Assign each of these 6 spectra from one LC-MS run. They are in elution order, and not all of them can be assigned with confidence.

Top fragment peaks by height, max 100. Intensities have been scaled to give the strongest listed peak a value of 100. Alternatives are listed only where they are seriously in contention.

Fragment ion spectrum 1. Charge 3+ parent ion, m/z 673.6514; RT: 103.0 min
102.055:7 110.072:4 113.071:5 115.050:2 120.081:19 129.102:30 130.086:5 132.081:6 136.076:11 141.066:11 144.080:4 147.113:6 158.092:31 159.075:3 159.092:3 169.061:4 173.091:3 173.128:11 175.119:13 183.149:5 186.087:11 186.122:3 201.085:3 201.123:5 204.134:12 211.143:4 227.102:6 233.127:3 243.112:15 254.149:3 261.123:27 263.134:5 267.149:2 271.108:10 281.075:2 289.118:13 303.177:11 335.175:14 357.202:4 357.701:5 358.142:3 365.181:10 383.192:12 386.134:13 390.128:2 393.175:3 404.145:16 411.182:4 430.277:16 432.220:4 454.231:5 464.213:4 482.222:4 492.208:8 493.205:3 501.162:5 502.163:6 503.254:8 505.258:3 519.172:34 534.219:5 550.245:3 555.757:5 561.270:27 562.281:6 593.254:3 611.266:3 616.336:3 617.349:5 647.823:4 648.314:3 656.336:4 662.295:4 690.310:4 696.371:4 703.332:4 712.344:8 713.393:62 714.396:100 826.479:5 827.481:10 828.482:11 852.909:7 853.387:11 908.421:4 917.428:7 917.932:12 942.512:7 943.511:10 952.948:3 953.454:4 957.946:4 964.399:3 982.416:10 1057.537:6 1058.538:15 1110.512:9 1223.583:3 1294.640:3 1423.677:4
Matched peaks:
* 102.055 = Imm-E
* 129.102 = y1-H2O
* 130.086 = y1-NH3
* 136.076 = Imm-Y
* 147.113 = y1
* 158.092 = a2
* 169.061 = b2-NH3
* 186.087 = b2
* 186.122 = y2-H2O
* 204.134 = y2
* 335.175 = y3
* 358.142 = PEM internal
* 464.213 = y4
* 555.757 = y9²⁺
* 561.270 = y5
* 647.823 = y11²⁺
* 690.310 = y6
* 703.332 = y12-H2O²⁺
* 712.344 = y12²⁺
* 852.909 = y15²⁺
* 917.428 = y16²⁺
* 917.932 = y16²⁺ iso1
* 952.948 = y17²⁺
* 953.454 = y17²⁺ iso1
* 964.399 = y8-H2O
* 982.416 = y8
* 1110.512 = y9
* 1223.583 = y10
* 1294.640 = y11
* 1423.677 = y12
Matches: {"NAEN(-17.03)AIEALKEYEPEMGK": "favoured, 70%"}

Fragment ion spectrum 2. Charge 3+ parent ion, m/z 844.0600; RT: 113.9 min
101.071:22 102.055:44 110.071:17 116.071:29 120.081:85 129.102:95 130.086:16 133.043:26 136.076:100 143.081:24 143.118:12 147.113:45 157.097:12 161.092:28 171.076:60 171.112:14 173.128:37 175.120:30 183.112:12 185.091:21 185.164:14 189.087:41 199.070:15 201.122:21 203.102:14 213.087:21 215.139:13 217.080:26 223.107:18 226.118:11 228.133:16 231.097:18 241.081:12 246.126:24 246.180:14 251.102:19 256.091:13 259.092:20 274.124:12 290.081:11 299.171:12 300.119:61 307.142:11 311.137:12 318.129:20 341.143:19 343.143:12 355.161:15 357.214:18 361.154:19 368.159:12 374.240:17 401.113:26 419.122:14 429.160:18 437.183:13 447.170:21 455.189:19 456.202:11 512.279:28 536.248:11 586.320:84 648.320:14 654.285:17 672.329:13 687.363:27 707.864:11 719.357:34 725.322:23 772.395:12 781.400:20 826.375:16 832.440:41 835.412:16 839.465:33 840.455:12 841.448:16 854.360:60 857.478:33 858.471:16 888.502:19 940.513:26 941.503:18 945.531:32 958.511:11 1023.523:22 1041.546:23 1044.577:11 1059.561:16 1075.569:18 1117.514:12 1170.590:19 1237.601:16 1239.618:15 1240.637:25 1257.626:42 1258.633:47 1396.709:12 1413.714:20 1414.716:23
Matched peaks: nothing assigned
Matches: unidentified

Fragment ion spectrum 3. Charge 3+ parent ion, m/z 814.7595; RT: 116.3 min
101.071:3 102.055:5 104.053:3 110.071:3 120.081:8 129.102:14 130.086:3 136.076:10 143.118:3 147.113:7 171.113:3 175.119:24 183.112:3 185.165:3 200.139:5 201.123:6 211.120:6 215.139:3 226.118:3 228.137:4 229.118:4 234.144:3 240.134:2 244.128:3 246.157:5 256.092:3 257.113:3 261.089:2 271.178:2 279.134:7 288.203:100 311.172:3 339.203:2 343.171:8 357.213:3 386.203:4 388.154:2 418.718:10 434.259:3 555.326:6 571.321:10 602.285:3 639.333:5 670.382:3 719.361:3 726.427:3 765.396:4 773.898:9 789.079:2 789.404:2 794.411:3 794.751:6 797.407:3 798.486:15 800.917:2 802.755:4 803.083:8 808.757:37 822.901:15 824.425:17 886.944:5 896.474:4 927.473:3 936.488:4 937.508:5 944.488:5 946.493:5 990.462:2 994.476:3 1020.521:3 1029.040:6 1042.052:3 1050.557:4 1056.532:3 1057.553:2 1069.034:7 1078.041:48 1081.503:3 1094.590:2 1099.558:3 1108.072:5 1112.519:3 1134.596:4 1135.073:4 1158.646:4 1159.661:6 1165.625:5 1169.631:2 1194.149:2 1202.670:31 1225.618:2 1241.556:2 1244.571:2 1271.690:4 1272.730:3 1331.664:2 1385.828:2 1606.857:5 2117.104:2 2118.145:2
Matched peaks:
* 143.118 = VA-CO internal
* 171.113 = VA internal
* 175.119 = y1
* 201.123 = DI-CO internal
* 211.120 = b2-NH3
* 228.137 = AVG internal
* 229.118 = DI internal
* 244.128 = DK internal
* 271.178 = y2-NH3
* 288.203 = y2
* 343.171 = b3
* 386.203 = y3-NH3
* 555.326 = b5
* 571.321 = y5
* 602.285 = b11²⁺
* 670.382 = y6
* 765.396 = b15²⁺
* 798.486 = y7
* 800.917 = y15-H2O²⁺
* 808.757 = parent-H2O³⁺
* 822.901 = b16²⁺
* 824.425 = b8
* 886.944 = b17²⁺
* 896.474 = y8-NH3
* 927.473 = b18-H2O²⁺
* 936.488 = b18²⁺
* 937.508 = b9
* 944.488 = y18²⁺
* 1020.521 = b20²⁺
* 1042.052 = y20-NH3²⁺
* 1050.557 = y20²⁺
* 1069.034 = b21-H2O²⁺
* 1078.041 = b21²⁺
* 1099.558 = y21-NH3²⁺
* 1108.072 = y21²⁺
* 1134.596 = b22²⁺
Matches: {"ARDIVPGDIVEVAVGDKVPADIR with a calcium ion in place of two protons (+37.947 Da); the site is not settled": "uncertain, 45%", "ARDIVPGDIVEVAVGDKVPADLR + a calcium ion in place of two protons (+37.947 Da) (site open)": "uncertain, 45%"}

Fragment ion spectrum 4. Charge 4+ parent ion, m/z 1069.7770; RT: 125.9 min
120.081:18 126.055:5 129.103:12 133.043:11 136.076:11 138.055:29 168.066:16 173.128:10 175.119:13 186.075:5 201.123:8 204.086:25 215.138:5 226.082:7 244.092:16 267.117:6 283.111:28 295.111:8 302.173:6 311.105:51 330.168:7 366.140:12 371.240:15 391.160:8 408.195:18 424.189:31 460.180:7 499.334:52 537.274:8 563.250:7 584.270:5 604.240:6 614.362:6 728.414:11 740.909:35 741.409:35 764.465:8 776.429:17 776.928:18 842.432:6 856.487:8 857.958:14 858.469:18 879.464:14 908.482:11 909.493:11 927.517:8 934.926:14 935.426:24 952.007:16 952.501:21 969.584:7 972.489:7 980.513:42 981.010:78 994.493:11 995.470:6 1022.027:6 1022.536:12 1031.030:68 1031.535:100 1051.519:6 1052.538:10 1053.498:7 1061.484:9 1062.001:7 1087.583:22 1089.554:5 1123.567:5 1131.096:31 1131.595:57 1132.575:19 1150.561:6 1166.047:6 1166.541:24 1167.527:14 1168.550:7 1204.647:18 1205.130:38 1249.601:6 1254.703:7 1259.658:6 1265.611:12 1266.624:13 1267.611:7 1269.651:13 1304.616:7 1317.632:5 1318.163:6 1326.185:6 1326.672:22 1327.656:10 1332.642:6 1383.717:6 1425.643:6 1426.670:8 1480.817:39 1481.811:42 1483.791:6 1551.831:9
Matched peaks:
* 120.081 = Imm-F
* 133.043 = Imm-C(cam)
* 136.076 = Imm-Y
* 173.128 = SL-CO internal
* 175.119 = y1
* 201.123 = SL internal
* 215.138 = IT internal
* 226.082 = NE-H2O internal
* 244.092 = NE internal
* 283.111 = a2
* 302.173 = SIT internal
* 311.105 = b2
* 371.240 = y3
* 391.160 = NEF internal
* 424.189 = b3
* 499.334 = y4
* 537.274 = b4
* 614.362 = y5
* 728.414 = y6
* 740.909 = y13²⁺
* 741.409 = y13²⁺ iso1
* 776.429 = y14²⁺
* 776.928 = y14²⁺ iso1
* 856.487 = y7
* 857.958 = y15²⁺
* 879.464 = b7
* 908.482 = y16²⁺
* 934.926 = b16²⁺
* 935.426 = b16²⁺ iso1
* 952.007 = y17²⁺
* 952.501 = y17²⁺ iso1
* 969.584 = y8
* 980.513 = y18²⁺
* 981.010 = y18²⁺ iso1
* 994.493 = b8
* 1022.027 = y19-H2O²⁺
* 1022.536 = y19-NH3²⁺
* 1031.030 = y19²⁺
* 1031.535 = y19²⁺ iso1
* 1051.519 = b9
* 1087.583 = y20²⁺
* 1131.096 = y21²⁺
* 1131.595 = y21²⁺ iso1
* 1166.541 = b10
* 1204.647 = y22²⁺
* 1254.703 = y11
* 1265.611 = b11
* 1266.624 = b11 iso1
* 1326.185 = y24²⁺
* 1425.643 = b12
* 1480.817 = y13
* 1481.811 = y13 iso1
* 1551.831 = y14
Matches: {"M(+31.99)FIIDKVDGDVC(+57.02)SLNEFSITGSTYAPEGEVLKNDKPVR": "probable, 85%"}
Error: +1.7 ppm; Backbone bonds with an ion: 28 of 37

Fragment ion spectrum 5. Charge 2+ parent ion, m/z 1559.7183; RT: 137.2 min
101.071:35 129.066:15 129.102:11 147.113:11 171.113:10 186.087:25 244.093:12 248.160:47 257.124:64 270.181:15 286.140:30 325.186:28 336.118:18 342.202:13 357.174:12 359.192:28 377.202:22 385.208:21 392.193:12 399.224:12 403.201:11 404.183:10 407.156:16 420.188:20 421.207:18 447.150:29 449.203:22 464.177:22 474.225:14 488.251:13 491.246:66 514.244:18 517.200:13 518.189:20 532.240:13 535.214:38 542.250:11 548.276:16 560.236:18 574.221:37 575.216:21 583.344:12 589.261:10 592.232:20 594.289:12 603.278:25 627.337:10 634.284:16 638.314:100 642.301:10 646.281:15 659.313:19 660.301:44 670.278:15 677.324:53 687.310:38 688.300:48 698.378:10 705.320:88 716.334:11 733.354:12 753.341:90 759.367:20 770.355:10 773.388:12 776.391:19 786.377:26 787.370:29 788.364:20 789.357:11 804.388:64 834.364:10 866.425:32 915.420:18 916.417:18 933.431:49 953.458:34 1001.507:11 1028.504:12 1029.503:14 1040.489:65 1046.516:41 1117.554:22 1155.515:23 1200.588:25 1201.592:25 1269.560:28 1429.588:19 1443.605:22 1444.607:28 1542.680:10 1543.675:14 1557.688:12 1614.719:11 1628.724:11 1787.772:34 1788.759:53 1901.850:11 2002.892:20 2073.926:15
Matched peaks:
* 101.071 = a2
* 129.066 = b2
* 129.102 = y1-H2O
* 147.113 = y1
* 171.113 = GL internal
* 186.087 = GQ internal
* 244.093 = NE internal
* 248.160 = y2
* 257.124 = b3
* 270.181 = GLV internal
* 286.140 = DGL internal
* 336.118 = YDG internal
* 342.202 = LVE internal
* 359.192 = y3-H2O
* 377.202 = y3
* 385.208 = DGLV internal
* 392.193 = a4
* 399.224 = GLVE internal
* 407.156 = QYD internal
* 420.188 = b4
* 449.203 = YDGL internal
* 464.177 = GQYD internal
* 491.246 = y4
* 517.200 = b5-H2O
* 518.189 = b5-NH3
* 535.214 = b5
* 574.221 = b6-H2O
* 592.232 = b6
* 638.314 = y5
* 677.324 = a7
* 687.310 = b7-H2O
* 688.300 = b7-NH3
* 705.320 = b7
* 753.341 = y6
* 776.391 = a8
* 786.377 = b8-H2O
* 804.388 = b8
* 866.425 = y7
* 915.420 = b9-H2O
* 916.417 = b9-H2O iso1
* 933.431 = b9
* 953.458 = y8
* 1028.504 = b10-H2O
* 1029.503 = b10-H2O iso1
* 1040.489 = y9
* 1046.516 = b10
* 1117.554 = b11
* 1155.515 = y10
* 1200.588 = b12-H2O
* 1201.592 = b12-H2O iso1
* 1269.560 = y11
* 1443.605 = y12
* 1444.607 = y12 iso1
* 1787.772 = y15
Matches: {"AGQYDGLVELATIC(+57.02)ALC(+71.04)NDSSLDFNETK": "probable, 90%"}
Error: -1.6 ppm; Backbone bonds with an ion: 23 of 27

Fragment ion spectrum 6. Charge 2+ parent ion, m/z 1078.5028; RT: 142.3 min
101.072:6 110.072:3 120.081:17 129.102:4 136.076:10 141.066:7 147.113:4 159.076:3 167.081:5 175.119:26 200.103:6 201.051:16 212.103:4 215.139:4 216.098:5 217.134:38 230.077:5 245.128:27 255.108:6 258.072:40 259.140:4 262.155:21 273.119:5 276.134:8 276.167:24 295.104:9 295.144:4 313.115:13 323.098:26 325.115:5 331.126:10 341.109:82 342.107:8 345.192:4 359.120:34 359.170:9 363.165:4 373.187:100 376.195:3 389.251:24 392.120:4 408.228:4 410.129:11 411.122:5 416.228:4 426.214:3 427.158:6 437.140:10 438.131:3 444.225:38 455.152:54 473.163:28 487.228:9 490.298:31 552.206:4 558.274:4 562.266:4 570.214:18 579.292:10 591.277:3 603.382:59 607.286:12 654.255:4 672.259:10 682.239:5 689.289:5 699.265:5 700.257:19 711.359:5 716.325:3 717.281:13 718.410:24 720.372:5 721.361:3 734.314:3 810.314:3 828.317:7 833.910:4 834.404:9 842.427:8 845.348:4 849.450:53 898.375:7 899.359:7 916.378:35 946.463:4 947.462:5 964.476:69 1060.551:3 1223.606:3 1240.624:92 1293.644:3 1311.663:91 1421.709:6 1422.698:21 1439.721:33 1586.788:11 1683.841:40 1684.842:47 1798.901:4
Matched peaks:
* 101.072 = Imm-Q
* 120.081 = Imm-F
* 136.076 = Imm-Y
* 141.066 = GT-H2O internal
* 159.076 = GT internal
* 175.119 = y1
* 200.103 = QA internal
* 201.051 = b2
* 212.103 = NP internal
* 215.139 = LT internal
* 216.098 = TN internal
* 217.134 = PF-CO internal
* 230.077 = a3
* 245.128 = PF internal
* 255.108 = GTN-H2O internal
* 258.072 = b3
* 259.140 = y2-NH3
* 273.119 = GTN internal
* 276.134 = FQ internal
* 276.167 = y2
* 331.126 = a4
* 341.109 = b4-H2O
* 359.120 = b4
* 359.170 = NPF internal
* 363.165 = QAY internal
* 373.187 = PFQ internal
* 389.251 = y3
* 444.225 = PFQA internal
* 455.152 = b5-H2O
* 473.163 = b5
* 487.228 = NPFQ internal
* 490.298 = y4
* 552.206 = b6-H2O
* 570.214 = b6
* 603.382 = y5
* 607.286 = PFQAY internal
* 689.289 = a7
* 700.257 = b7-NH3
* 711.359 = y12-H2O²⁺
* 717.281 = b7
* 718.410 = y6
* 720.372 = PFQAYL internal
* 828.317 = b8-NH3
* 833.910 = y14-NH3²⁺
* 842.427 = y14²⁺
* 845.348 = b8
* 849.450 = y7
* 898.375 = b9-H2O
* 899.359 = b9-NH3
* 916.378 = b9
* 946.463 = y8-H2O
* 964.476 = y8
* 1223.606 = y10-NH3
* 1240.624 = y10
* 1293.644 = y11-H2O
* 1311.663 = y11
* 1421.709 = y12-H2O
* 1422.698 = y12-NH3
* 1439.721 = y12
* 1586.788 = y13
* 1683.841 = y14
* 1684.842 = y14 iso1
Matches: {"(+27.99)-GDGTNPFQAYLDMDLTLTR": "probable, 85%"}
Error: +0.9 ppm; Backbone bonds with an ion: 16 of 18

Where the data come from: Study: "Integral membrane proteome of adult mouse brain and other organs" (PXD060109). This sample is of Mus musculus origin. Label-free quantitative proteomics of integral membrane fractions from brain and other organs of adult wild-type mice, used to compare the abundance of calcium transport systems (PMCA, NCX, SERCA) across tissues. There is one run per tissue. Membrane preparations extracted with 100 mM Na2CO3 pH 11, pellets solubilized in ComplexioLyte91, short SDS-PAGE, in-gel tryptic digestion; nanoLC C18 reversed-phase, LTQ Orbitrap XL (also Q Exactive HF-X), label-free quantification. Conditions of this sample: genotype: wild type; material: skeletal muscle; extract: integral membrane fraction (carbonate-extracted); time: adult. Enzyme used for proteolysis: trypsin.